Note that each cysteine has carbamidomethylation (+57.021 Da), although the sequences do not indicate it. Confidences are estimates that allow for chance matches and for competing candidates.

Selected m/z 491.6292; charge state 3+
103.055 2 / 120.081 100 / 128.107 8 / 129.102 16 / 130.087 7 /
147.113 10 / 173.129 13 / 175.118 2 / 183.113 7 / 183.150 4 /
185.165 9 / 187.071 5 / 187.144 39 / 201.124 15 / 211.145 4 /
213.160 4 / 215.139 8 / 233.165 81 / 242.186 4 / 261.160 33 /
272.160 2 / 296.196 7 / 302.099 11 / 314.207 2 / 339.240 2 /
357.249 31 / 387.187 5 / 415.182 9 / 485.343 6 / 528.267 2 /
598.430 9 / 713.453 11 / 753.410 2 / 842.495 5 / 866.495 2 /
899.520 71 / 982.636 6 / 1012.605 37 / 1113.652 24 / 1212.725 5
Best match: FLVTLGEDLKPLK 99%
Modifications: none; Chemical formula: C70H117N15O19; Theoretical neutral mass: 1471.8650 Da; Share of listed intensity explained: 95%; Backbone bonds with an ion: 10 of 12; Measured neutral mass: 1471.866 Da
Marked peaks: 120.081 immonium F | 129.102 y1-H2O | 130.087 y1-NH3 | 147.113 y1 | 173.129 internal VT-CO | 183.113 internal VT-H2O | 183.150 internal PL-CO | 185.165 internal LV-CO | 187.071 internal GE | 187.144 internal TL-CO | 201.124 internal VT | 211.145 internal PL | 213.160 internal LV | 215.139 internal TL | 233.165 a2 | 242.186 y2-H2O | 261.160 b2 | 272.160 internal TLG | 296.196 internal LVT-H2O | 302.099 internal GED | 314.207 internal LVT | 339.240 y3-H2O | 357.249 y3 | 415.182 internal LGED | 485.343 y4 | 598.430 y5 | 713.453 y6 | 842.495 y7 | 899.520 y8 | 1012.605 y9 | 1113.652 y10 | 1212.725 y11

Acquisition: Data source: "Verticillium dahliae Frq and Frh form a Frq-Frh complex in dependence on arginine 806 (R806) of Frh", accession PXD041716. The sample originates from Verticillium dahliae JR2. Experimental condition: strain: JR2; material: mycelium; medium: simulated xylem medium; time: 2 days; extract: GFP pull-down eluate. Cleaved with trypsin. Source instrument: Q Exactive HF. Fragment peaks have been charge-reduced to 1+ wherever their charge could be determined.